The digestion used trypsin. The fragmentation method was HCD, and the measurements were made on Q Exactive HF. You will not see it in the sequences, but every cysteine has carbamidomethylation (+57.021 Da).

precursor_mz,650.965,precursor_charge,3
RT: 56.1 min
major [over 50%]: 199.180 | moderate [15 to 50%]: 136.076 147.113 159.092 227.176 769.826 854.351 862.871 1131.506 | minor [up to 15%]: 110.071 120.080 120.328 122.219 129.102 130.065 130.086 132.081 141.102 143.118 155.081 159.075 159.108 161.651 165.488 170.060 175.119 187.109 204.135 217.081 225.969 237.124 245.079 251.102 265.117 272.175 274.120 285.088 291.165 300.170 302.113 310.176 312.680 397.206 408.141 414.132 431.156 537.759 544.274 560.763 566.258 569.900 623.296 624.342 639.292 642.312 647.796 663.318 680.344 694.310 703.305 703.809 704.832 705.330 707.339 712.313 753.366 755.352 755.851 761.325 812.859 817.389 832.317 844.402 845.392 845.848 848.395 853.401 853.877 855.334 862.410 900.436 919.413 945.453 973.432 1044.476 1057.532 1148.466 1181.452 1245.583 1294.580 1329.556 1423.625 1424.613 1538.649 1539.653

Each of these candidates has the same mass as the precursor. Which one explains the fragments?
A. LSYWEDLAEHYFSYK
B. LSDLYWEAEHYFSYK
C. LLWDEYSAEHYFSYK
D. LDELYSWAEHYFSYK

Choice C (LLWDEYSAEHYFSYK). Matched b and y ions: 9 for A, 9 for B, 19 for C and 9 for D.

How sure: high
Peak labels: immonium H 110.07; immonium F 120.08; y1-H2O 129.10; y1-NH3 130.09; immonium Y 136.08; y1 147.11; internal-SA 159.08; immonium W 159.09; a2 199.18; internal-DE-CO 217.08; b2 227.18; internal-DE 245.08; internal-YS 251.10; internal-LW-CO 272.18; internal-WD-CO 274.12; internal-LW 300.17; internal-WD 302.11; y2 310.18; y3 397.21; internal-DEY 408.14; internal-WDE 431.16; y4 544.27; y9 2+ 566.26; y10 2+ 647.80; y11-H2O 2+ 703.31; y11-NH3 2+ 703.81; y5 707.34; y11 2+ 712.31; y12-NH3 2+ 761.33; y12 2+ 769.83; y6 844.40; y13-NH3 2+ 854.35; y13 2+ 862.87; y14 2+ 919.41; y7 973.43; y8 1044.48; y9 1131.51; y10 1294.58; y11 1423.63; y12 1538.65; y12 iso1 1539.65